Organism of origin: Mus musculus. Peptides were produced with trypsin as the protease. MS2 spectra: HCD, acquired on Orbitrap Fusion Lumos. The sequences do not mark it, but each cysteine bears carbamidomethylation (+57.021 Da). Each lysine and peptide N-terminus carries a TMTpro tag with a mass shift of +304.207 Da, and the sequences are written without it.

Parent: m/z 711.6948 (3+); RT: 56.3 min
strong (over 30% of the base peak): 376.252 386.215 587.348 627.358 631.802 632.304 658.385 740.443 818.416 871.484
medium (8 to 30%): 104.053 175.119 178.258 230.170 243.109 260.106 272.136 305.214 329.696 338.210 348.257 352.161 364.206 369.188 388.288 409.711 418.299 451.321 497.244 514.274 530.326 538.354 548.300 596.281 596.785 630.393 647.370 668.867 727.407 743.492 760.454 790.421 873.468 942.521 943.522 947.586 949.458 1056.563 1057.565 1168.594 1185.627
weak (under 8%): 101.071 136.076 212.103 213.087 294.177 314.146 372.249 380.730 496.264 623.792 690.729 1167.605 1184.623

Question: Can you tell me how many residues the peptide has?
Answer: Residue count: 17.

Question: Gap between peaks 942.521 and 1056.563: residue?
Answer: The step is 114.042; asparagine (N) has residue mass 114.043 and matches it.

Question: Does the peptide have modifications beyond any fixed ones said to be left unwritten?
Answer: No, none to report.

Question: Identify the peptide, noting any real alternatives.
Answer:
1. APGGACMQNAMLLQPNR, probability 0.99

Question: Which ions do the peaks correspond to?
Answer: 175.119 y1 +R, 386.215 y3 +PN, 514.274 y4 +Q, 627.358 y5 +L, 740.443 y6 +L, 871.484 y7 +M, 942.521 y8 +A, 1056.563 y9 +N, 1184.623 y10 +Q, 376.252 b1 +A, 530.326 b3 +PG, 587.348 b4 +G, 658.385 b5 +A, 818.416 b6 +C, 949.458 b7 +M, 272.136 y2-NH3, 369.188 y3-NH3, 496.264 y4-H2O, 497.244 y4-NH3, 1167.605 y10-NH3, 348.257 a1, 630.393 a5, 790.421 a6, 212.103 int(PN), 243.109 int(QN), 260.106 int(MQ), 314.146 int(QNA), 101.071 immonium Q, 104.053 immonium M, 305.214 whole tag, 943.522 y8 isotope

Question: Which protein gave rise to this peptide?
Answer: ADP-ribosylhydrolase ARH1 (Adprh, P54923), residues 103 to 119.

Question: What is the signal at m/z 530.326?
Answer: The m/z 530.326 peak is b3, meaning the first 3 residues (APG), charge 1+.